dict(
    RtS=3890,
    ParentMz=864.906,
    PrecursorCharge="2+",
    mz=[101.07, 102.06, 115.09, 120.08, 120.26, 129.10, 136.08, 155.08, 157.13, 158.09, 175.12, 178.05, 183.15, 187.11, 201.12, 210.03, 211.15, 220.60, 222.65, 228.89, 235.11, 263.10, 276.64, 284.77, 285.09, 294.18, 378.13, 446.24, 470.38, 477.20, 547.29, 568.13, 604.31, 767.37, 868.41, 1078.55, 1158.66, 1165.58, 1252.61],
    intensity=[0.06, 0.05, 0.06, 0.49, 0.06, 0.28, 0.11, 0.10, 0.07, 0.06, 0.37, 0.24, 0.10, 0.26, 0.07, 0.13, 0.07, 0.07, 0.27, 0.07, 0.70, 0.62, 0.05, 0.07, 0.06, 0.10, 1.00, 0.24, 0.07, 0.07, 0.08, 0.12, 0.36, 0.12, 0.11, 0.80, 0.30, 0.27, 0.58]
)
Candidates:
1. DFDVSSPLTYGTPSSR: near certain
Mods: none; Formula: C75H113N19O28; Share of listed intensity explained: 74%; Bond coverage: 11 of 15; Order not fixed by the main ion series: D1-F2, P7-L8, P13-S15
Matched peaks:
120.08  Imm-F
136.08  Imm-Y
158.09  y1-NH3
175.12  y1
183.15  internal PL-CO
187.11  internal VS
211.15  internal PL
235.11  a2
263.10  b2
378.13  b3
446.24  y4
477.20  b4
547.29  y5
604.31  y6
767.37  y7
868.41  y8
1078.55  y10
1165.58  y11
1252.61  y12

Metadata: Sample: Homo sapiens. Conditions of this sample: material: colon tissue; method: LC-MS/MS, Q Exactive HF. Precursors were fragmented using HCD.